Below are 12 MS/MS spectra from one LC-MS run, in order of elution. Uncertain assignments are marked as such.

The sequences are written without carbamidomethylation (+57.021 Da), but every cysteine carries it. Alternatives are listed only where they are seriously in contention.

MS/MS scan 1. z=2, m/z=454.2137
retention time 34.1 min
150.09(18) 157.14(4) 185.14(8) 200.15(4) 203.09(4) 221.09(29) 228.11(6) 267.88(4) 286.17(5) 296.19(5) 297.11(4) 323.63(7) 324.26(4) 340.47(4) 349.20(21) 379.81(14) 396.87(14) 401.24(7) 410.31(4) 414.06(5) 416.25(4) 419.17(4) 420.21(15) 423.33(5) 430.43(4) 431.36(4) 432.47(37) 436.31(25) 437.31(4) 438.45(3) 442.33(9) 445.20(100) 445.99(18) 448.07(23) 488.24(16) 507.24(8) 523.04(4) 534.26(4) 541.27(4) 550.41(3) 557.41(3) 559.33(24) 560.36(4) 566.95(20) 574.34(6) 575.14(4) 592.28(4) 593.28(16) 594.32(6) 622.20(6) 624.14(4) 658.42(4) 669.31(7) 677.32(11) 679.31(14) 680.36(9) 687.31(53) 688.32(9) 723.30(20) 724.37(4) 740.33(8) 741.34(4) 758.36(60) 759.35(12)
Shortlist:
- AITDSAQAM (prob. 0.99)
Source protein: Collagen alpha-1(XVIII) chain (COL18A1, P39060)
Specificity: one end was not made by the enzyme
Ion assignments:
- 150.09: y1
- 157.14: a2
- 185.14: b2
- 203.09: y2-H2O
- 221.09: y2
- 286.17: b3
- 349.20: y3
- 401.24: b4
- 420.21: y4
- 445.20: p-H2O++
- 488.24: b5
- 507.24: y5
- 541.27: b6-H2O
- 559.33: b6
- 560.36: b6 iso1
- 622.20: y6
- 669.31: b7-H2O
- 687.31: b7
- 688.32: b7 iso1
- 723.30: y7
- 724.37: y7 iso1
- 740.33: b8-H2O
- 758.36: b8
- 759.35: b8 iso1

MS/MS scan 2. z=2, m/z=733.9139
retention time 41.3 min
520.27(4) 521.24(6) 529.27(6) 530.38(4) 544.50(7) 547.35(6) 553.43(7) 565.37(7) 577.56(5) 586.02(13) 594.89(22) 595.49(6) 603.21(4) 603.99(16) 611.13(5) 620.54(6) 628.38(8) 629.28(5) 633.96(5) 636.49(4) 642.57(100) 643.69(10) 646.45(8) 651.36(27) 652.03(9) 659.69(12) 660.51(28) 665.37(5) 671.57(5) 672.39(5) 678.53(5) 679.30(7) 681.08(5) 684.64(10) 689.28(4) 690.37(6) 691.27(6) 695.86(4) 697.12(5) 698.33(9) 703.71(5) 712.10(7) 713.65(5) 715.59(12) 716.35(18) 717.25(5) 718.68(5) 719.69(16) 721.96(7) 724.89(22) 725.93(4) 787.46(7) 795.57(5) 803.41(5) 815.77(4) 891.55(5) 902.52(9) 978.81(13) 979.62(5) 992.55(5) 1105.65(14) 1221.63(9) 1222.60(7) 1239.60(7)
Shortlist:
- HVKSLPTQTITIE (prob. 0.99)
Source protein: Sushi domain-containing protein 2 (SUSD2, Q9UGT4)
Specificity: one end was not made by the enzyme
Ion assignments:
- 547.35: b5-H2O
- 565.37: b5
- 603.99: b11++
- 660.51: b12++
- 724.89: p-H2O++
- 787.46: y7-H2O
- 891.55: b8
- 902.52: y8
- 992.55: b9
- 1105.65: b10

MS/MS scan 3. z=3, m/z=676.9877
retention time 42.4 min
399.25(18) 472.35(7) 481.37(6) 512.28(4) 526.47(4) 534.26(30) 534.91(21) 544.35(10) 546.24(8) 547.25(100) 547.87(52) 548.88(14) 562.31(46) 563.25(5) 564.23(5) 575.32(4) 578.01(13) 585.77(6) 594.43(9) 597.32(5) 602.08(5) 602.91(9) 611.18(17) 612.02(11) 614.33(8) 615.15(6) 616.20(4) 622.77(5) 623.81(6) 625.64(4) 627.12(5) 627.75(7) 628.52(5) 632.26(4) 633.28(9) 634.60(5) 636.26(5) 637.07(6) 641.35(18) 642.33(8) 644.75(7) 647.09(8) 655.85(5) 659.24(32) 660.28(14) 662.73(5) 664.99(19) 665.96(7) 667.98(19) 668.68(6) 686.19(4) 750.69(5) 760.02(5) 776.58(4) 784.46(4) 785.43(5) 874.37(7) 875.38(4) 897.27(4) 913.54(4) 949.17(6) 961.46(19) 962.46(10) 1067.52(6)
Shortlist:
- TTLRDASESPGENCQHLL selected as M+1 (prob. 0.99)
Source protein: Tetratricopeptide repeat protein 38 (TTC38, Q5R3I4)
Ion assignments:
- 481.37: b9++
- 534.26: y9++
- 578.01: y10++
- 622.77: b12++
- 633.28: b17+++ or y11-H2O++
- 641.35: b6-NH3
- 760.02: b14++
- 784.46: y6
- 874.37: b8
- 875.38: b8 iso1
- 961.46: b9
- 962.46: b9 iso1
- 1067.52: y9

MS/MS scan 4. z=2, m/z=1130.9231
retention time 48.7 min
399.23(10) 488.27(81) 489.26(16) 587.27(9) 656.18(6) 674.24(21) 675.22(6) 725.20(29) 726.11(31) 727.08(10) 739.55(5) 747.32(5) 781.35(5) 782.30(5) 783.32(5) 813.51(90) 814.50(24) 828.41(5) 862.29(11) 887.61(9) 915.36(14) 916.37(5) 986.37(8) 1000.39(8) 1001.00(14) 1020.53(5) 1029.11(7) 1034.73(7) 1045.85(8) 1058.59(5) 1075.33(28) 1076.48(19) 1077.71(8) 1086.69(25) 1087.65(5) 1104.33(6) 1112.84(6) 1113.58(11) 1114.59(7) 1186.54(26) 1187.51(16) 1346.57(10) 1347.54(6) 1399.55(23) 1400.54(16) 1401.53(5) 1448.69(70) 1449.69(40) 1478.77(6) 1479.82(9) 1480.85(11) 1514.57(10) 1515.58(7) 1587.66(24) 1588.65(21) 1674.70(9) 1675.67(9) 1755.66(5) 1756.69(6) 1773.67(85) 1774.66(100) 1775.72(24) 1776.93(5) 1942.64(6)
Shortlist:
- HCECSPGSCGPGLDCVPEGDA (prob. 0.99)
Source protein: Uromodulin (UMOD, P07911)
Specificity: one end was not made by the enzyme
Ion assignments:
- 399.23: a3
- 488.27: y5
- 489.26: y5 iso1
- 587.27: y6 or b4
- 656.18: b5-H2O
- 674.24: b5
- 675.22: b5 iso1
- 747.32: y7
- 828.41: b7
- 862.29: y8
- 887.61: b16++
- 915.36: b8
- 916.37: b8 iso1
- 1000.39: b18++
- 1075.33: b9
- 1076.48: b9 iso1
- 1086.69: b20++
- 1104.33: a10
- 1186.54: y12
- 1187.51: y12 iso1
- 1346.57: y13
- 1347.54: y13 iso1
- 1399.55: b13
- 1400.54: b13 iso1
- 1514.57: b14
- 1515.58: b14 iso1
- 1587.66: y16
- 1588.65: y16 iso1
- 1674.70: y17
- 1675.67: y17 iso1
- 1755.66: b16-H2O
- 1773.67: b16
- 1774.66: b16 iso1

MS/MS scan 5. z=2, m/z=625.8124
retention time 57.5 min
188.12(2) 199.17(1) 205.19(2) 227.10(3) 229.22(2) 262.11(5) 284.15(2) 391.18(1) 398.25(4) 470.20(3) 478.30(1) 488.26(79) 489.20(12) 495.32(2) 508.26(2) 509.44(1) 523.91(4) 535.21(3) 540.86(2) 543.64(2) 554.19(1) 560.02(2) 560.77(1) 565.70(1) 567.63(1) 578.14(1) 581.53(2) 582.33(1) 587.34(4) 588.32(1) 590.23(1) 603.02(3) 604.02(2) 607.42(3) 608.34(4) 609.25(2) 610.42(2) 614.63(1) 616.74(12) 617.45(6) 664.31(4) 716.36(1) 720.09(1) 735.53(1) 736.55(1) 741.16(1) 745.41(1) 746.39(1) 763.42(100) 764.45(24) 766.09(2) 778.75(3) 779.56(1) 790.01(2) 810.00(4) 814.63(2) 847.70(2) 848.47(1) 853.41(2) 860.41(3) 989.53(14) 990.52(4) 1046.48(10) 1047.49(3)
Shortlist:
- LGQVHEVPEGW (prob. 0.99)
Source protein: Collagen alpha-1(XVIII) chain (COL18A1, P39060)
Specificity: one end was not made by the enzyme
Ion assignments:
- 205.19: y1
- 262.11: y2
- 398.25: b4
- 470.20: y4-H2O
- 488.26: y4
- 489.20: y4 iso1
- 523.91: b10++
- 535.21: b5
- 587.34: y5
- 588.32: y5 iso1
- 616.74: p-H2O++
- 664.31: b6
- 763.42: b7
- 764.45: b7 iso1
- 853.41: y7
- 860.41: b8
- 989.53: b9
- 990.52: b9 iso1
- 1046.48: b10
- 1047.49: b10 iso1

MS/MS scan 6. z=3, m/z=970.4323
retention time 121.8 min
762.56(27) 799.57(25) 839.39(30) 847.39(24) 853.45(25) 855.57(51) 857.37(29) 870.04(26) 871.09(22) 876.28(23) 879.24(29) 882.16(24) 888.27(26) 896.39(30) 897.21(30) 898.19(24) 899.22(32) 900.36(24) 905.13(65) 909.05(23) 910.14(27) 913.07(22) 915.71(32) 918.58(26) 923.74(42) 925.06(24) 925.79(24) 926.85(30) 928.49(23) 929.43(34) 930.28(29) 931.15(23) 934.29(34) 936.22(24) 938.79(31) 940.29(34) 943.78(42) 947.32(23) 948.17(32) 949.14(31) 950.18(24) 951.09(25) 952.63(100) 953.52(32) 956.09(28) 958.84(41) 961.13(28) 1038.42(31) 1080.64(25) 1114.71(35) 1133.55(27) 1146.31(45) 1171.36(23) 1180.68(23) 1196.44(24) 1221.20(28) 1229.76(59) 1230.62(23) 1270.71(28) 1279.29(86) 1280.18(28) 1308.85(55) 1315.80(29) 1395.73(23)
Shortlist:
- TGPTSPIANIQSDIGASENSDGDMVVSCS (prob. 0.60)
- anything else (prob. 0.40)
Ion assignments:
- 762.56: b16++
- 839.39: b9
- 918.58: b19-H2O++
- 952.63: b10
- 953.52: b10 iso1
- 1080.64: b11
- 1114.71: b23++
- 1229.76: b25++
- 1279.29: b26++
- 1395.73: b14

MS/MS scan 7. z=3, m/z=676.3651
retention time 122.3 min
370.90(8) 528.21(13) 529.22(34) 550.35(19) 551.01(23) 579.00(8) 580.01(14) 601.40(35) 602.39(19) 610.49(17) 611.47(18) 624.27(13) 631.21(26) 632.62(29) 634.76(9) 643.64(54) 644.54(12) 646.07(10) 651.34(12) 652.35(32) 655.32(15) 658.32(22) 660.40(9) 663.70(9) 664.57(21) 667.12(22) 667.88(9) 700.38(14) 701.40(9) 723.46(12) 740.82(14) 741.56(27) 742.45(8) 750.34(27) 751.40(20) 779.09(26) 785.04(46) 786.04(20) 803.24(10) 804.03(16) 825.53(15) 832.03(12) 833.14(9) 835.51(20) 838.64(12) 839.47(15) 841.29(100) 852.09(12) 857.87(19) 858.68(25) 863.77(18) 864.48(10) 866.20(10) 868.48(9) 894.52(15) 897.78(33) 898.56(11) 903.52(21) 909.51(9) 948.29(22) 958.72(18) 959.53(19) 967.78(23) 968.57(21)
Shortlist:
- HKVMFPVFLGEPVSPQTL selected as M+1 (prob. 0.85)
- HKVMFPVFLGEPVSPQ(+0.98)TL (prob. 0.10)
A deamidated peptide is hard to tell from a heavier isotope of the unmodified one.
Source protein: Glutathione S-transferase theta-1 (GSTT1, P30711)
Ion assignments for the first candidate:
- 370.90: b6++
- 579.00: b10++
- 643.64: b11++
- 741.56: y7 or b13++
- 785.04: b14++
- 839.47: b7
- 897.78: b16++
- 948.29: b17++

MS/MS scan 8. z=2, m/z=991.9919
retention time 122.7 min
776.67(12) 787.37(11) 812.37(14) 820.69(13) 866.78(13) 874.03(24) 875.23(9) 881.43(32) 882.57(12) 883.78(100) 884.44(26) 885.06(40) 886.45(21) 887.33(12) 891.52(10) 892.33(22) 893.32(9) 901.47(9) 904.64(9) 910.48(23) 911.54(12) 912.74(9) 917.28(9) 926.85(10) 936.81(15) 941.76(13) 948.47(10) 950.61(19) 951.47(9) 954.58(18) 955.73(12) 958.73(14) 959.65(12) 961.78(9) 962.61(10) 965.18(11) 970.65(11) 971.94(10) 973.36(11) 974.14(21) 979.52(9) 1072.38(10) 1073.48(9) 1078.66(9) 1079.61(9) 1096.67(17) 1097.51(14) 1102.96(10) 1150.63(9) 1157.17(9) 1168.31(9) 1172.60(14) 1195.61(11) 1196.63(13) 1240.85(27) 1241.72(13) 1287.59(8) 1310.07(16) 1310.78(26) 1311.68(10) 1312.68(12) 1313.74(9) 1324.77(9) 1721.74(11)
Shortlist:
- SGEGVGPVNISVVTSSVSSGY selected as M+1 (prob. 0.60)
- anything else (prob. 0.40)
Ion assignments:
- 787.37: y8
- 886.45: y9
- 887.33: y9 iso1
- 910.48: b10
- 911.54: b10 iso1
- 979.52: b11-H2O
- 1072.38: y11
- 1073.48: y11 iso1
- 1078.66: b12-H2O
- 1096.67: b12
- 1097.51: b12 iso1
- 1195.61: b13

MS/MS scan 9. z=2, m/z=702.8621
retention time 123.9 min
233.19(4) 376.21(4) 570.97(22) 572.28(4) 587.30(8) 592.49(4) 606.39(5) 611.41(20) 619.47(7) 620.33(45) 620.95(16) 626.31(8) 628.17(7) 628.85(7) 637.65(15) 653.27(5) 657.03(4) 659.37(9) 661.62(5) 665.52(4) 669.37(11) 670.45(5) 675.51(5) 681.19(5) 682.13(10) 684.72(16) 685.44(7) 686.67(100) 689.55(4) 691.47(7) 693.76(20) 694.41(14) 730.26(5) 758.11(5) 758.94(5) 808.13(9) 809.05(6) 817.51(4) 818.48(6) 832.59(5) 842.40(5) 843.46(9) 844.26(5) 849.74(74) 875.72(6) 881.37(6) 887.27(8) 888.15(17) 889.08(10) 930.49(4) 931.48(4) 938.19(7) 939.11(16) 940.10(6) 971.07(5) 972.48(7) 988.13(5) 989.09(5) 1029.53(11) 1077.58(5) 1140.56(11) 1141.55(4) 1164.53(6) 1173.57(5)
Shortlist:
- VEFGPGPGTGQLVF (prob. 0.90)
Source protein: Multimerin-2 (MMRN2, Q9H8L6)
Specificity: one end was not made by the enzyme
Ion assignments:
- 376.21: b3
- 587.30: b6
- 693.76: p-H2O++
- 818.48: y8
- 842.40: b9
- 881.37: b10-H2O
- 972.48: y10
- 1029.53: y11
- 1140.56: b12
- 1141.55: b12 iso1

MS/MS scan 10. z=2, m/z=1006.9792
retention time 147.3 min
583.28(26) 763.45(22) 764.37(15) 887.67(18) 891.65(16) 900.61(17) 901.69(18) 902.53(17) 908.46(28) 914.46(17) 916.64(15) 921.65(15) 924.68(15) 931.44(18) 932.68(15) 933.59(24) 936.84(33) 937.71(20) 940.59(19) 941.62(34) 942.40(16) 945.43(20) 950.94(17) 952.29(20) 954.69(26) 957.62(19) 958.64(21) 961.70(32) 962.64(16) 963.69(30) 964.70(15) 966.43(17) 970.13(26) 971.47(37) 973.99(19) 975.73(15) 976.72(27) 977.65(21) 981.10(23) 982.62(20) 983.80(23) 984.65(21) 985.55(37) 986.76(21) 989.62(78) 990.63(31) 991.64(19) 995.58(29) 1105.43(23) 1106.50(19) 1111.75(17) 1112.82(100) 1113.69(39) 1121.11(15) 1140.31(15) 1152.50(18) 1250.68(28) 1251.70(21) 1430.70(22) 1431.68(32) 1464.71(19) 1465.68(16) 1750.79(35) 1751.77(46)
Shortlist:
- QPDELPEVDNLTLDGNPF (prob. 0.40)
- anything else (prob. 0.60)
Ion assignments:
- 583.28: b5
- 763.45: y7
- 908.46: b8
- 1105.43: y10
- 1106.50: y10 iso1
- 1250.68: b11
- 1251.70: b11 iso1
- 1430.70: y13
- 1464.71: b13
- 1465.68: b13 iso1
- 1750.79: b16
- 1751.77: b16 iso1

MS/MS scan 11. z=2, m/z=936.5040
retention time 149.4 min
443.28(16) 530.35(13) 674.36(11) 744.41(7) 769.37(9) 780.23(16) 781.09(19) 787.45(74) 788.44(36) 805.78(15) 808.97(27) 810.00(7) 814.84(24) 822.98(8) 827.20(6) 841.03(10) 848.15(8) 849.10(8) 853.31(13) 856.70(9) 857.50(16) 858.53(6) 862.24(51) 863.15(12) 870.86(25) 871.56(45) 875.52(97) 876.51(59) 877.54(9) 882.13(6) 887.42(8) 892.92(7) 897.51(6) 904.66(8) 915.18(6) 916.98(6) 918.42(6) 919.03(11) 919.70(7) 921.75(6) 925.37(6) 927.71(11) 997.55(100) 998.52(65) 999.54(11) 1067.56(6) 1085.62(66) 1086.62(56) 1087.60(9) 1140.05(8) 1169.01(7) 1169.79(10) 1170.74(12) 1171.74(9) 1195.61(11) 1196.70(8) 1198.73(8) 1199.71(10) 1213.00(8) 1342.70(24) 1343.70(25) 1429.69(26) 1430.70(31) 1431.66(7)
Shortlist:
- KN(+0.98)VSEDLPLPTFSPTLL (prob. 0.80)
- anything else (prob. 0.20)
Ion assignments:
- 443.28: y4
- 530.35: y5
- 674.36: b6
- 769.37: b7-H2O
- 787.45: b7
- 788.44: b7 iso1
- 857.50: y8-H2O
- 858.53: y8-H2O iso1
- 875.52: y8
- 876.51: y8 iso1
- 927.71: p-H2O++
- 997.55: b9
- 998.52: b9 iso1
- 1067.56: y10-H2O
- 1085.62: y10
- 1086.62: y10 iso1
- 1195.61: b11
- 1196.70: b11 iso1
- 1198.73: y11
- 1342.70: b12
- 1343.70: b12 iso1
- 1429.69: b13

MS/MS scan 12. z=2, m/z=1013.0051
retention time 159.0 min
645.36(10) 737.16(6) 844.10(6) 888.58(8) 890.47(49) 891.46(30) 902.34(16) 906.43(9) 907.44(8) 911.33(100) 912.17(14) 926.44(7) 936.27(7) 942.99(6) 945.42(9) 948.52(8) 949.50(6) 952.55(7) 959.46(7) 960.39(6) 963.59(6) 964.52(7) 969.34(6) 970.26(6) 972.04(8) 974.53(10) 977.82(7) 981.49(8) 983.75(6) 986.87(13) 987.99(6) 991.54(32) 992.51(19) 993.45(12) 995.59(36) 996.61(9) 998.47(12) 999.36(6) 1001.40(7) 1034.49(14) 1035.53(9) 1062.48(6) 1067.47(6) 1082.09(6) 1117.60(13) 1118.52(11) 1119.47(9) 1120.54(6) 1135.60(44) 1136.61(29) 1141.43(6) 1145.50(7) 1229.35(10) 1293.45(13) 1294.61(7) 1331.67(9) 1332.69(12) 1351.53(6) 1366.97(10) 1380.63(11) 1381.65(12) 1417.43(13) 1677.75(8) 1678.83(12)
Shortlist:
- LAYPSISSSGATPVFDNIW (prob. 0.90)
Specificity: one end was not made by the enzyme
Ion assignments:
- 645.36: b6
- 888.58: b9-H2O
- 890.47: y7
- 891.46: y7 iso1
- 906.43: b9
- 945.42: b10-H2O
- 963.59: b10
- 974.53: y8-NH3
- 991.54: y8
- 992.51: y8 iso1
- 1034.49: b11
- 1035.53: b11 iso1
- 1062.48: y9
- 1117.60: b12-H2O
- 1118.52: b12-H2O iso1
- 1135.60: b12
- 1136.61: b12 iso1
- 1331.67: b14
- 1380.63: y13
- 1677.75: y16

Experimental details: This one is from Homo sapiens. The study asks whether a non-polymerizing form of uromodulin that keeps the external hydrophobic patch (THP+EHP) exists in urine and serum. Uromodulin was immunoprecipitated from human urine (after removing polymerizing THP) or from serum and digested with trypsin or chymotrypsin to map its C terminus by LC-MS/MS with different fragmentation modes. Experimental condition: method: Orbitrap Fusion Lumos, chymotrypsin digest, CID. Enzymatic digestion was performed using chymotrypsin. Peptides were fragmented with CID. The fragment scans are low resolution (about ±0.5 m/z).